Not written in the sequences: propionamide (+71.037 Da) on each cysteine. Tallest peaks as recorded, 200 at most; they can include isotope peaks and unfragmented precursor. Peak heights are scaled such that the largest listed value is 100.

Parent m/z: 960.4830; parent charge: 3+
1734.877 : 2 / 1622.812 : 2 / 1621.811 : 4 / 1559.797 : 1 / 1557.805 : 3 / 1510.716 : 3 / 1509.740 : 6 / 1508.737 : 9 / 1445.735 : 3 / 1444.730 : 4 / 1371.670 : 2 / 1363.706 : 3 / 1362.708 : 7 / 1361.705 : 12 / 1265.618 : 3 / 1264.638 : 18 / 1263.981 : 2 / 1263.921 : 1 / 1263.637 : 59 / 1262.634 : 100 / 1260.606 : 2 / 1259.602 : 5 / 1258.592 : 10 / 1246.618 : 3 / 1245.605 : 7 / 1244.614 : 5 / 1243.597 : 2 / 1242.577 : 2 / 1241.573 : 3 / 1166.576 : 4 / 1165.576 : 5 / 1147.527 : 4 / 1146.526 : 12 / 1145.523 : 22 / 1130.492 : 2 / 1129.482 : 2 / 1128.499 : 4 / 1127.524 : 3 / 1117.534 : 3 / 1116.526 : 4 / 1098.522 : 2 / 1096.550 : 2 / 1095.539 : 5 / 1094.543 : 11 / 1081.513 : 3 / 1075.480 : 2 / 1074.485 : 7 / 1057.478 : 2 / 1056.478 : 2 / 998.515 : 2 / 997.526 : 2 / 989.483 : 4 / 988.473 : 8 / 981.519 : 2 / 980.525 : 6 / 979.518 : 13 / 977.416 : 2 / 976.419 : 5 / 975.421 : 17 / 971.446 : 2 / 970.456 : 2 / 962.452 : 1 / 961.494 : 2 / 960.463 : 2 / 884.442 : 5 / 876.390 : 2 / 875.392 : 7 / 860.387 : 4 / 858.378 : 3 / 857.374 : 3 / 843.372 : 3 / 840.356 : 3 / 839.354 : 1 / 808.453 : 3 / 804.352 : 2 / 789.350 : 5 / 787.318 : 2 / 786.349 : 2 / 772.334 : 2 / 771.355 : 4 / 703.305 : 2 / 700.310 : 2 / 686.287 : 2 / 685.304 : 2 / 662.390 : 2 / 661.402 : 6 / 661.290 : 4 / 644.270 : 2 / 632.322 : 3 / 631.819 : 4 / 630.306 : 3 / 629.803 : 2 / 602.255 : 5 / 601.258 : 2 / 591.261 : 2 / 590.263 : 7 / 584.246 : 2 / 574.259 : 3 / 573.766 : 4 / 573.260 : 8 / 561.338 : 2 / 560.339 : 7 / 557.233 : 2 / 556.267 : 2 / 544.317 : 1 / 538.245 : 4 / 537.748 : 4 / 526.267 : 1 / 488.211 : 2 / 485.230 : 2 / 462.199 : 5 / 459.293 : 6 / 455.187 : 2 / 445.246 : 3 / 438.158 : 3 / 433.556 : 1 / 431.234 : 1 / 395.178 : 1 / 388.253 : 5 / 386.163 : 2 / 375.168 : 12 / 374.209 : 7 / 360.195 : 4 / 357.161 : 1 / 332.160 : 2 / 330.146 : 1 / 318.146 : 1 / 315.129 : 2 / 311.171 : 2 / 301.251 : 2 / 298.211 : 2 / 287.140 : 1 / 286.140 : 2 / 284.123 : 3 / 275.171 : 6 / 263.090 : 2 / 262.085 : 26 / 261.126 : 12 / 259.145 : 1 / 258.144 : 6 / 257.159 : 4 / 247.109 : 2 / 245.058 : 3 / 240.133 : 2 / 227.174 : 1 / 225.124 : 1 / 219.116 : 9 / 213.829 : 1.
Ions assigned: y2 +QK 275.17, y3 +I 388.25, y4 +A 459.29, y5 +T 560.34, y7 +FT 808.45, y9 +GN 979.52, y10 +D 1094.54, y11 +A 1165.58, y12 +P 1262.63, y12²⁺ 631.82, y13 +V 1361.71, y14 +M(+15.99) 1508.74, y15 +L 1621.81, y16 +L 1734.88, b2 +NM(+15.99) 262.09, b3 +I 375.17, b4 +S 462.20, b6 +GA 590.26, b7 +A 661.29, b8 +Q 789.35, b9 +A 860.39, b10 +D 975.42, b11 +V 1074.49, b12 +A 1145.52, b13 +L 1258.59, b14 +L 1371.67, y2-H2O 257.16, y2-NH3 258.14, y12-H2O 1244.61, y12-NH3 1245.61, y14-CH4SO 1444.73, b2-NH3 245.06, b3-CH4SO 311.17, b3-H2O 357.16, b7-NH3 644.27, b8-H2O 771.36, b8-NH3 772.33, b9-NH3 843.37, b11-H2O 1056.48, b12-H2O 1127.52, b12-NH3 1128.50, b13-NH3 1241.57, a12 1117.53, int. M(+15.99)V-CO 219.12, int. LL 227.17, int. M(+15.99)V 247.11, int. M(+15.99)I 261.13, int. PAD 284.12, int. ADV 286.14, int. ALL 298.21, int. QAD 315.13, int. LM(+15.99)V 360.20, int. LLM(+15.99) 374.21, int. AQAD 386.16, int. ALLM(+15.99) 445.25, int. PADGN 455.19, int. PADGNF 602.26, y2-NH3+i 259.15, b2+i 263.09, y5+i 561.34, y12²⁺+i 632.32, b10+i 976.42, b10+2i 977.42, y9+i 980.53, b11-H2O+i 1057.48, b11+i 1075.48, y10+i 1095.54, y10+2i 1096.55, b12+i 1146.53, b12+2i 1147.53, y11+i 1166.58, b13-NH3+i 1242.58, y12-NH3+i 1246.62, b13+i 1259.60, b13+2i 1260.61, y12+i 1263.64, y12+2i 1264.64, y13+i 1362.71, y13+2i 1363.71, y14-CH4SO+i 1445.74, y14+i 1509.74, y15+i 1622.81
ID: NM(+15.99)ISGAAQADVALLM(+15.99)VPADGNFTTAIQK - very strong
Modified residues: oxidation on M2 and oxidation on M15; Elemental formula: C123H203N33O42S2; Matched intensity: 78%; Bond coverage: 22 of 27; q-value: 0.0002; From protein: Tr-type G domain-containing protein (PANT1444_LOCUS10410, A0A7S0ELL7); Protein positions: 102-129; Measured neutral mass: 2878.427 Da; Stretches of unproven order: N1-M2, G5-A6, G20-N21, F22-T23, Q27-K28

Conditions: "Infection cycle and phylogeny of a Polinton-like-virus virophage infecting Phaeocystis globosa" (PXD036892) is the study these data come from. The study isolates and characterises a virophage (PgVV-14T) that co-infects the alga Phaeocystis globosa together with the giant virus PgV-14T. Proteomics was done on purified viral particles, a virophage-only lysate, and infected versus control cells at early, middle and late infection (4, 6 and 8 h). Recorded for this sample: method: Q Exactive HF. enzyme=trypsin. The fragmentation method was HCD.